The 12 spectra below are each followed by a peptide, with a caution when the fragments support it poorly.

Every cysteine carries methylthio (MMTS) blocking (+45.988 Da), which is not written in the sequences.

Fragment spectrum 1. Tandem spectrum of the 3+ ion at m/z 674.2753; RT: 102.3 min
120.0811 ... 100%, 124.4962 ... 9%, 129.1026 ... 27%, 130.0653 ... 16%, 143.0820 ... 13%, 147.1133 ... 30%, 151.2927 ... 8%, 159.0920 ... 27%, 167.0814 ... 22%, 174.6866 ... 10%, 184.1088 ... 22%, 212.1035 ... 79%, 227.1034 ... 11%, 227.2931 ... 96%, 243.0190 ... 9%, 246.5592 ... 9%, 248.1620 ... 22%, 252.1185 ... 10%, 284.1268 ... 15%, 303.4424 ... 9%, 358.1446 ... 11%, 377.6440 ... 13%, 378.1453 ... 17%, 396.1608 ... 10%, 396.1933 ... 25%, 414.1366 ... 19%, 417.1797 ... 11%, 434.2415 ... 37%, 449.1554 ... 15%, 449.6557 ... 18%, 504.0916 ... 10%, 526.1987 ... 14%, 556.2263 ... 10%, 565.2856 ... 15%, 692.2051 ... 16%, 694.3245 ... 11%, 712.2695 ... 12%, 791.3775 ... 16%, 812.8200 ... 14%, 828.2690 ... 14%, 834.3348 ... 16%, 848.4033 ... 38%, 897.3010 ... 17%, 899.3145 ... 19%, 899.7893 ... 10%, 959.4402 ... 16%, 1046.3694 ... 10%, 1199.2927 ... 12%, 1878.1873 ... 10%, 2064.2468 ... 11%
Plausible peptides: no reliable match

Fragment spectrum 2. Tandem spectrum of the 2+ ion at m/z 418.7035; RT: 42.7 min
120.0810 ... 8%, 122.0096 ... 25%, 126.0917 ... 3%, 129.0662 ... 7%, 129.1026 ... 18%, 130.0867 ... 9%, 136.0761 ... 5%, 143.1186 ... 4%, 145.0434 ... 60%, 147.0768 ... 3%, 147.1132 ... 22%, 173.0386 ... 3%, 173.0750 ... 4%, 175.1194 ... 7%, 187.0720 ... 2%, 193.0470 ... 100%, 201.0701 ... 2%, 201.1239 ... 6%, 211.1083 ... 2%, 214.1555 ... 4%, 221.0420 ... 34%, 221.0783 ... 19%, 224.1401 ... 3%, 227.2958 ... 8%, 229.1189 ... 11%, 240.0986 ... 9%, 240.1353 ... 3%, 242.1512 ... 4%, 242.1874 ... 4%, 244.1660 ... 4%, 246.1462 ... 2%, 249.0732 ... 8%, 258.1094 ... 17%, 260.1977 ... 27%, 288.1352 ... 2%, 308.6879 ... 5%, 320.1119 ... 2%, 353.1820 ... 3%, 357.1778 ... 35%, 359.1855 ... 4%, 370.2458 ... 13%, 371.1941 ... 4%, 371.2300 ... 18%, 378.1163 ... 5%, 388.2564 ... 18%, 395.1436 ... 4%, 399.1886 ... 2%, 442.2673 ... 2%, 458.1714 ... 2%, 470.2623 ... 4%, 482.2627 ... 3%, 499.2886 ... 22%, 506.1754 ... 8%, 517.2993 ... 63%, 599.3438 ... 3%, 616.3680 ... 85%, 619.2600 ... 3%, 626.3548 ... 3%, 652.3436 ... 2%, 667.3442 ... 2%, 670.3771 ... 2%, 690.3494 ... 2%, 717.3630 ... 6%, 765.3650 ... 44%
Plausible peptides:
1. ACVEQLK: 95%
Interpreted peaks: 147.11 [y1] | 260.20 [y2] | 388.26 [y3] | 517.30 [y4] | 616.37 [y5] | 308.69 [y5 2+] | 765.37 [y6] | 221.04 [b2] | 320.11 [b3] | 129.10 [y1-H2O] | 130.09 [y1-NH3] | 242.19 [y2-H2O] | 370.25 [y3-H2O] | 371.23 [y3-NH3] | 499.29 [y4-H2O] | 599.34 [y5-NH3] | 193.05 [a2] | 201.12 [internal VE-CO] | 211.11 [internal VE-H2O] | 214.16 [internal QL-CO] | 221.08 [internal CV-CO] | 229.12 [internal VE] | 240.10 [internal EQ-H2O] | 242.15 [internal QL] | 249.07 [internal CV] | 258.11 [internal EQ] | 353.18 [internal EQL-H2O] | 357.18 [internal VEQ] | 371.19 [internal EQL] | 378.12 [internal CVE] | 470.26 [internal VEQL] | 506.18 [internal CVEQ]

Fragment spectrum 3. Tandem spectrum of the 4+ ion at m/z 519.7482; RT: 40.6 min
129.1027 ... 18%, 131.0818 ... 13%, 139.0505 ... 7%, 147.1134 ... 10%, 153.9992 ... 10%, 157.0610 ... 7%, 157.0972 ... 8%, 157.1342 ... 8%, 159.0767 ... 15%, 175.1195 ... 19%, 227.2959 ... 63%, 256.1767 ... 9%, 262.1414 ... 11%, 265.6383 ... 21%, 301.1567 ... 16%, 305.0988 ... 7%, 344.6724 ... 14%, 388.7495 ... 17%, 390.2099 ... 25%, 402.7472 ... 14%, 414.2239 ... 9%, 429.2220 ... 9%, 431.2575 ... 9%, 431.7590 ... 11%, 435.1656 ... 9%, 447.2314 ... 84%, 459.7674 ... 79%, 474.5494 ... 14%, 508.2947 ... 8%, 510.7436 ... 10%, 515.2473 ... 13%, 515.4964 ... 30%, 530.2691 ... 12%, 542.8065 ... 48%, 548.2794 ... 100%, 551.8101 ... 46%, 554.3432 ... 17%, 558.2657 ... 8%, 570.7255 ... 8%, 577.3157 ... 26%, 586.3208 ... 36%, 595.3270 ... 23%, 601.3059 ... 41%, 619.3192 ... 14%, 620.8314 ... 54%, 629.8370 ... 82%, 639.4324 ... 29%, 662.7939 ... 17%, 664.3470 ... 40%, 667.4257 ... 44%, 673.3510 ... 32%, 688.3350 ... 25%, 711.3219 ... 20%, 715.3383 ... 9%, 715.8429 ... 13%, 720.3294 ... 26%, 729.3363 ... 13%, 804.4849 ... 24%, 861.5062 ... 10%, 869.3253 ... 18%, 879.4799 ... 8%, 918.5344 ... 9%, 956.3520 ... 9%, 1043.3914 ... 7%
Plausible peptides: unidentified

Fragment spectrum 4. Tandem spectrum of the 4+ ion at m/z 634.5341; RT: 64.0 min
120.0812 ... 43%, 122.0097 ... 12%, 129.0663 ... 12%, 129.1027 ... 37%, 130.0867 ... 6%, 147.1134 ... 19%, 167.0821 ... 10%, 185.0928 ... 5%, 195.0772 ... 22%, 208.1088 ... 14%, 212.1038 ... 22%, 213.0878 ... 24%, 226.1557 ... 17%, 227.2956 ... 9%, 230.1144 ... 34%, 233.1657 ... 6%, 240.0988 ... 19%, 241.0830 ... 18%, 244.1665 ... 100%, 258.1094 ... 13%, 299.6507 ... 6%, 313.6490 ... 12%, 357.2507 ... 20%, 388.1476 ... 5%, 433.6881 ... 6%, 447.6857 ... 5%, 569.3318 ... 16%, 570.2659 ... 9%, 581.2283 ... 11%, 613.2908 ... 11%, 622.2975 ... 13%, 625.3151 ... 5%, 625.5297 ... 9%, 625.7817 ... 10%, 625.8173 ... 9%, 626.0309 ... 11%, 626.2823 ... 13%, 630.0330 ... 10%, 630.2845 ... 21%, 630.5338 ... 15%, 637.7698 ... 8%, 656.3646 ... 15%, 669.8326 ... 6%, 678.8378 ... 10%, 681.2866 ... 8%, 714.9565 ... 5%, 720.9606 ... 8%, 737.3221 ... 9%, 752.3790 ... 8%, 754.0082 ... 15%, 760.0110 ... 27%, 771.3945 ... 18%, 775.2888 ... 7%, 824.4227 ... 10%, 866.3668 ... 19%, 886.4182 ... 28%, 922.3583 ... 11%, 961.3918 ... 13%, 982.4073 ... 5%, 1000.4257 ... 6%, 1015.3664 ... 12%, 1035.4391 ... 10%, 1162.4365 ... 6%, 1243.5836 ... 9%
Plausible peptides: no reliable match

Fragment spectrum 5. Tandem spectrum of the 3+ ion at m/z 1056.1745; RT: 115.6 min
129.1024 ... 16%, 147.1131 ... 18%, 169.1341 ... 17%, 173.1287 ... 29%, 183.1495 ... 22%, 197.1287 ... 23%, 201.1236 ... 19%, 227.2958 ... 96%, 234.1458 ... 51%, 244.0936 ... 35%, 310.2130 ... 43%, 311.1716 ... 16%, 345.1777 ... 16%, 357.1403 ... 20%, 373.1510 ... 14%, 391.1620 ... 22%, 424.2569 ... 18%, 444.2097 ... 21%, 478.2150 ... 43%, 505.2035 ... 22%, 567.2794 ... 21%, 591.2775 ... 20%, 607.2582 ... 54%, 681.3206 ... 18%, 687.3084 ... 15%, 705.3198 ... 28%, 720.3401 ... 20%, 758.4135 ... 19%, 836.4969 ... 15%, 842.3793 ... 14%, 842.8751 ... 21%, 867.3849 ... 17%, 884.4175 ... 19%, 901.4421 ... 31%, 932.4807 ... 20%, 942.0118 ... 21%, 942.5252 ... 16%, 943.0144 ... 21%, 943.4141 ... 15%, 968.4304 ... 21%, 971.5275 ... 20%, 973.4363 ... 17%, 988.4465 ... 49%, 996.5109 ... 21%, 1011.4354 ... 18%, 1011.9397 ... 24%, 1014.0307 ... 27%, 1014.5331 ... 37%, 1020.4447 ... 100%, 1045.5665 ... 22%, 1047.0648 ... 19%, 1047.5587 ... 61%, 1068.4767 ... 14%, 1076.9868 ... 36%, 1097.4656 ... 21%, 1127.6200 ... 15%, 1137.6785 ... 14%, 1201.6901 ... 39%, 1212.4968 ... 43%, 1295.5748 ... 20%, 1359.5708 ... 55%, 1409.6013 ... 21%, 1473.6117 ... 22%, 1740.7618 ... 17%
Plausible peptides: no reliable match

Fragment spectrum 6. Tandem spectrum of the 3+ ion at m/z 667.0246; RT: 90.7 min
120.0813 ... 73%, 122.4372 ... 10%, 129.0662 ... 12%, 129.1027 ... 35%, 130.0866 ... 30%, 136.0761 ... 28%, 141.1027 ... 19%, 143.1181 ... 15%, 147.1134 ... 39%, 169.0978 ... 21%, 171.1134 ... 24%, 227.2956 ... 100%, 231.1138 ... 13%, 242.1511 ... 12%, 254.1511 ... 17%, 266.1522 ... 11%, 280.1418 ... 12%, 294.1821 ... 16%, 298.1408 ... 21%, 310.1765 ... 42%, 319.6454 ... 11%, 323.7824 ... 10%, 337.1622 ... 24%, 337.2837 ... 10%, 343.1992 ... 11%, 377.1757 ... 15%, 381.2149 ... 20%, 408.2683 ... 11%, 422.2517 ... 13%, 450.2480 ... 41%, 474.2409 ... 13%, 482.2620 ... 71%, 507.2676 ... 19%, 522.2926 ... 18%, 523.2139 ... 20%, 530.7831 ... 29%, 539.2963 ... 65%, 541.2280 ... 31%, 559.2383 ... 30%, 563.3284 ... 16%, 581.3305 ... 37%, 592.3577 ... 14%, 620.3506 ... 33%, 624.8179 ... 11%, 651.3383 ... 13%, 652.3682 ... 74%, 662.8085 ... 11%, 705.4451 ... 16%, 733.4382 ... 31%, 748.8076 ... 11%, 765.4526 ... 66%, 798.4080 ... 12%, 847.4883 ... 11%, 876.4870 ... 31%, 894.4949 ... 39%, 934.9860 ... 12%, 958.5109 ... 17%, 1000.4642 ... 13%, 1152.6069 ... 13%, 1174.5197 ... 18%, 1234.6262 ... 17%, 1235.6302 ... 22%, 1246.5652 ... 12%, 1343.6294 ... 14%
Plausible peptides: unidentified

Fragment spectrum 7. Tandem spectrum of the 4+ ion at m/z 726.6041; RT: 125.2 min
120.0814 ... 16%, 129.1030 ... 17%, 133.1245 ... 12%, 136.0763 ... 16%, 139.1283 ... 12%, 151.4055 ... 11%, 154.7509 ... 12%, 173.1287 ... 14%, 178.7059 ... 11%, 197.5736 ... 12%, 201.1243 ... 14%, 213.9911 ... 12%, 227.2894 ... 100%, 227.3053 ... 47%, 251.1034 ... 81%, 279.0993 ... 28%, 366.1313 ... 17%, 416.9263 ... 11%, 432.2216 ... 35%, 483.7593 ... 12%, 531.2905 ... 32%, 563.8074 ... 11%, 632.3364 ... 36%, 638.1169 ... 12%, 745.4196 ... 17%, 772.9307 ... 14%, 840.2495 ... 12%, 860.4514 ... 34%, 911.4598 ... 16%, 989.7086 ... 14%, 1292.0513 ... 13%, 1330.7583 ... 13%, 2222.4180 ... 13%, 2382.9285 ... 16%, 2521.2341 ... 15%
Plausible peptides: unassigned

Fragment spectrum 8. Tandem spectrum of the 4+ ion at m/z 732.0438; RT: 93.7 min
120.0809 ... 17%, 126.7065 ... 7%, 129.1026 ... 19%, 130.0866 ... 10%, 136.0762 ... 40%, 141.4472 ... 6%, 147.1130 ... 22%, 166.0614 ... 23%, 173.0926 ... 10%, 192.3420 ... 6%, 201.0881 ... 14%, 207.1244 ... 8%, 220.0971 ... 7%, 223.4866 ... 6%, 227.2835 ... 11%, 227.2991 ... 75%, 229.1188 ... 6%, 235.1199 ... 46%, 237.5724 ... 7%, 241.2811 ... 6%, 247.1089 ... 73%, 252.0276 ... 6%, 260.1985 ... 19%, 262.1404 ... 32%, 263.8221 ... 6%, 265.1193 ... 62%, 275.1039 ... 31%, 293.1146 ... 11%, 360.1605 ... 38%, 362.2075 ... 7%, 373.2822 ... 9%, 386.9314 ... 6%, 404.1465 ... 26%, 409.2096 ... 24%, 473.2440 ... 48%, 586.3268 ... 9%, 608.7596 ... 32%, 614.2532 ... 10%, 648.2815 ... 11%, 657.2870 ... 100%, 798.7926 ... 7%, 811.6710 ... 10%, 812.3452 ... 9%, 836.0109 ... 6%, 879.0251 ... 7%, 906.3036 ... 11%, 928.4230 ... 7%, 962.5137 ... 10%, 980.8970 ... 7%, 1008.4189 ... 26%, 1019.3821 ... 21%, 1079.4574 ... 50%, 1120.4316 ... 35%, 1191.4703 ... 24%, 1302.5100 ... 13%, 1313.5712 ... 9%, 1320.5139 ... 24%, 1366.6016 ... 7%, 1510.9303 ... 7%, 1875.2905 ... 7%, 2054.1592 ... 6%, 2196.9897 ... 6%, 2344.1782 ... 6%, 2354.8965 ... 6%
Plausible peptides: unassigned

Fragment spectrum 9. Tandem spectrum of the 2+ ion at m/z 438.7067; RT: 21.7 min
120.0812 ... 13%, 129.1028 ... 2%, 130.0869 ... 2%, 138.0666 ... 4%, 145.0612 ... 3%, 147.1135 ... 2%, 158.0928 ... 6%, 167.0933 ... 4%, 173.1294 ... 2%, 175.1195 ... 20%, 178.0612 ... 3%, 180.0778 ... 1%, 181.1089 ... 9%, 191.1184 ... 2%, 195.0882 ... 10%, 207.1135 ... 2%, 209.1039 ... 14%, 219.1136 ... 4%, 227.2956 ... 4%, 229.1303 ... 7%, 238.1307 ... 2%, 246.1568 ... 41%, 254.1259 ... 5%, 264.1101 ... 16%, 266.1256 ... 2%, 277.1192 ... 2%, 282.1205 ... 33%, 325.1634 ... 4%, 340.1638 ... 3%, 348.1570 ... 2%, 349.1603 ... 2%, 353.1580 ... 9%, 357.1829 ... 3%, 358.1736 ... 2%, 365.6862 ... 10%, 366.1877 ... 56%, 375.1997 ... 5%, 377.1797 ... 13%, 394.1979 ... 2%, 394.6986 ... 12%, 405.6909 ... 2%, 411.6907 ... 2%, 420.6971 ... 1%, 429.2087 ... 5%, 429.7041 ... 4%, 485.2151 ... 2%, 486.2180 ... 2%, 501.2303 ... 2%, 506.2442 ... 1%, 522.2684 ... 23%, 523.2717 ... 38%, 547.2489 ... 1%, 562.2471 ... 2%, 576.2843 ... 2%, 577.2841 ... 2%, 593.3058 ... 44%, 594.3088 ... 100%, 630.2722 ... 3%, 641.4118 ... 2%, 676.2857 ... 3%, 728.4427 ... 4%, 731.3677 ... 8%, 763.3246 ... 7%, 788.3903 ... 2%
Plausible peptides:
1. LSEEQDR: 60%
Interpreted peaks: 175.12 [y1] | 547.25 [y4] | 676.29 [y5] | 763.32 [y6] | 158.09 [y1-NH3] | 173.13 [a2] | 429.70 [precursor-H2O 2+]

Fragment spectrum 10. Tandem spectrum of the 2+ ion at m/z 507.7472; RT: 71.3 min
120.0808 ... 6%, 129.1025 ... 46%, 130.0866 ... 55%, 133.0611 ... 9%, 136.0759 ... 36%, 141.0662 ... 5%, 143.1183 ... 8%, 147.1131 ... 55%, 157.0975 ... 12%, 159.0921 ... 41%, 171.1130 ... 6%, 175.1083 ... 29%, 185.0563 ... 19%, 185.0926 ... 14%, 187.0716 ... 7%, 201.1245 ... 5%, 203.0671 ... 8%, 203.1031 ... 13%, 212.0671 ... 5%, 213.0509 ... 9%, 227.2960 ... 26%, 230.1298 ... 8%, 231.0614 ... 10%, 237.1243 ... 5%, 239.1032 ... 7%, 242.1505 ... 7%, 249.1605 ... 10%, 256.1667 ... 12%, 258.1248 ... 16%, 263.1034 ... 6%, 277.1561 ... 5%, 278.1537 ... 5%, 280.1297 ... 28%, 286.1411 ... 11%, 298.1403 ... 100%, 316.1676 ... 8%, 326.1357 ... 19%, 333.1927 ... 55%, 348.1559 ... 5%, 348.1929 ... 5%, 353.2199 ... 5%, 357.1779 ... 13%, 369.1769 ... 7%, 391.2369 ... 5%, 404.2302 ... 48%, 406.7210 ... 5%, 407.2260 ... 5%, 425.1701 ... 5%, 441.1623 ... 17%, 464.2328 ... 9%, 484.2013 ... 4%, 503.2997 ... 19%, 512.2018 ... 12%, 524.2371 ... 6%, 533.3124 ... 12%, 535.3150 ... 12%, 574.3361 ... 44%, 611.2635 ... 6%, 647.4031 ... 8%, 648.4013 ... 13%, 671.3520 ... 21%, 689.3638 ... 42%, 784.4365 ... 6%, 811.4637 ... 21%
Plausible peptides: none found

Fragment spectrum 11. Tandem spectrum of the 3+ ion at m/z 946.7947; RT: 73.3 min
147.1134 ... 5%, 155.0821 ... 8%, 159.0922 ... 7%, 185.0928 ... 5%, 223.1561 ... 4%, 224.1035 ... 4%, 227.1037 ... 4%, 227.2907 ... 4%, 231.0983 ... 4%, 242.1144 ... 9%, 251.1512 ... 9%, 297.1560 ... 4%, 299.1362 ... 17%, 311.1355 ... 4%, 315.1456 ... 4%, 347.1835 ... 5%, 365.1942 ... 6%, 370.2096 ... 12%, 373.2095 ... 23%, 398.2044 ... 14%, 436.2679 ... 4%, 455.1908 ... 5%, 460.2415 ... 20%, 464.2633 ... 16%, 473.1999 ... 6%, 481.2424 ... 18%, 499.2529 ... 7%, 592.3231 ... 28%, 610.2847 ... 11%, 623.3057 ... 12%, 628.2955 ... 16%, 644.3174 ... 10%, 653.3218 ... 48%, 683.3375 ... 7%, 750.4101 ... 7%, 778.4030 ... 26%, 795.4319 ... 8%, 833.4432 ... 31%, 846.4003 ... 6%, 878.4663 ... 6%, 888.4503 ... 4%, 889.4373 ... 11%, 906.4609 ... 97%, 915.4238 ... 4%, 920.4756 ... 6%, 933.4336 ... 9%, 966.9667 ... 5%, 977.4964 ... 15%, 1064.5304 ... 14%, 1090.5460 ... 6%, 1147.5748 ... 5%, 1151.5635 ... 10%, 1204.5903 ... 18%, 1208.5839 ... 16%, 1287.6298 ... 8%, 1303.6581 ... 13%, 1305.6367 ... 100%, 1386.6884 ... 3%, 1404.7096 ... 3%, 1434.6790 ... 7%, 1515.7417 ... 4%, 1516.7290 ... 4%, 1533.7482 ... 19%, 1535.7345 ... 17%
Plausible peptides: no confident match

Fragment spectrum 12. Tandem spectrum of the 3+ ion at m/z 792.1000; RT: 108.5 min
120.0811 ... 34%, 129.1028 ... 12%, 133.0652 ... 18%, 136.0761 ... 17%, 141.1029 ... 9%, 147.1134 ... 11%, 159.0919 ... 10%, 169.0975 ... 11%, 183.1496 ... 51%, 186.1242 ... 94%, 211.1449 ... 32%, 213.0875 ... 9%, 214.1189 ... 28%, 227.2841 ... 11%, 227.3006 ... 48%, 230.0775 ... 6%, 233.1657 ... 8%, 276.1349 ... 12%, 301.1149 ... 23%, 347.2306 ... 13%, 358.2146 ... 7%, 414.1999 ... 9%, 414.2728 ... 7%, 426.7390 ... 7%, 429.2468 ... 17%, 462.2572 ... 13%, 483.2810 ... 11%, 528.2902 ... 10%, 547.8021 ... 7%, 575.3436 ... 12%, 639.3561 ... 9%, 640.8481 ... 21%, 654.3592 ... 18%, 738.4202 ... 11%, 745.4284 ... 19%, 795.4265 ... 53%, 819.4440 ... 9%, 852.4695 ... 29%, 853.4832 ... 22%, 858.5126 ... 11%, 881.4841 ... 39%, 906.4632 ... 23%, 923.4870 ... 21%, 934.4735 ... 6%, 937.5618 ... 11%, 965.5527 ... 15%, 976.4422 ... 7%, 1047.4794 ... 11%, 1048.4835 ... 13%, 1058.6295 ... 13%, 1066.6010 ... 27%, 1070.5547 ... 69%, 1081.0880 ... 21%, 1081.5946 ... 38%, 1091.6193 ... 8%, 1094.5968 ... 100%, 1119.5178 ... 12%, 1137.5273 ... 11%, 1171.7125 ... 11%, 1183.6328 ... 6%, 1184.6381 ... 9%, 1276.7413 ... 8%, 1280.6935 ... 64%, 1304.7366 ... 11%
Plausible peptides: no reliable match

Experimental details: Sample: Arabidopsis thaliana. Conditions of this sample: strain: Col-0; material: seedlings, 7-day-old; extract: streptavidin pull-down of biotinylated proteins, on-bead trypsin digest. The digestion used trypsin. MS2 spectra: HCD, acquired on Orbitrap Exploris 480.